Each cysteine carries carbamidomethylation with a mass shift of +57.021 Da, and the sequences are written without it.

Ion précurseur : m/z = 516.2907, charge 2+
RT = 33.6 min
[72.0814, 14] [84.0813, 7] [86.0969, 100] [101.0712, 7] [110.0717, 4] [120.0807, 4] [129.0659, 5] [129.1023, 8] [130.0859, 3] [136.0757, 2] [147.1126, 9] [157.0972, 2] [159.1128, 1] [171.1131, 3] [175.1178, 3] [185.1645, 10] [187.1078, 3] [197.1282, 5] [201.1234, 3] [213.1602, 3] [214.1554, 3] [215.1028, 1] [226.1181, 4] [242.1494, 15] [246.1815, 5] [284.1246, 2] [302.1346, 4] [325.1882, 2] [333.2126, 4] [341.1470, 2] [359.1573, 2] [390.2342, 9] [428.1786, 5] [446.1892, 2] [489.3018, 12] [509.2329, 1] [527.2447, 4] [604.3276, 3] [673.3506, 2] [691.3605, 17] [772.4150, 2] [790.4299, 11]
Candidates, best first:
1. GAIVSDVGSVK, probability 99%
Theoretical neutral mass: 1030.5659 Da
Error: +0.9 ppm
Matched intensity: 86%
Bond coverage: 9 of 10
Observed mass: 1030.567 Da
Stretches of unproven order: G1-A2
Peak identities:
[72.0814, 14](V immonium) [84.0813, 7](K-NH3 immonium) [86.0969, 100](L/I immonium) [101.0712, 7](a2) [110.0717, 4](none) [120.0807, 4](none) [129.0659, 5](b2) [129.1023, 8](y1-H2O) [130.0859, 3](y1-NH3) [136.0757, 2](none) [147.1126, 9](y1) [157.0972, 2](int. VG) [159.1128, 1](int. VS-CO) [171.1131, 3](none) [175.1178, 3](none) [185.1645, 10](int. IV-CO) [187.1078, 3](int. VS) [197.1282, 5](none) [201.1234, 3](none) [213.1602, 3](int. IV) [214.1554, 3](a3) [215.1028, 1](int. DV) [226.1181, 4](none) [242.1494, 15](b3) [246.1815, 5](y2) [284.1246, 2](int. VSD-H2O) [302.1346, 4](int. VSD) [325.1882, 2](none) [333.2126, 4](y3) [341.1470, 2](none) [359.1573, 2](int. SDVG) [390.2342, 9](y4) [428.1786, 5](none) [446.1892, 2](none) [489.3018, 12](y5) [509.2329, 1](none) [527.2447, 4](none) [604.3276, 3](y6) [673.3506, 2](y7-H2O) [691.3605, 17](y7) [772.4150, 2](y8-H2O) [790.4299, 11](y8)

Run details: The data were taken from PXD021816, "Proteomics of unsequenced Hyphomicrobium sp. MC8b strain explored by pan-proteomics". The sample analysed here came from Hyphomicrobium sp. MC8b. Differential label-free shotgun proteomics of the unsequenced dichloromethane-degrading bacterium Hyphomicrobium sp. MC8b grown with dichloromethane or methanol as sole carbon source (five biological replicates each in the study), searched against a pan-proteome database of 13 Hyphomicrobium genomes. The aim was to identify proteins needed for dichloromethane degradation, notably the DcmA dehalogenase. Experimental condition: strain: MC8b; material: cells; medium: mineral minimal medium; time: exponential phase; genome: PRJEB40967. Digest: trypsin. Measured on Q Exactive HF.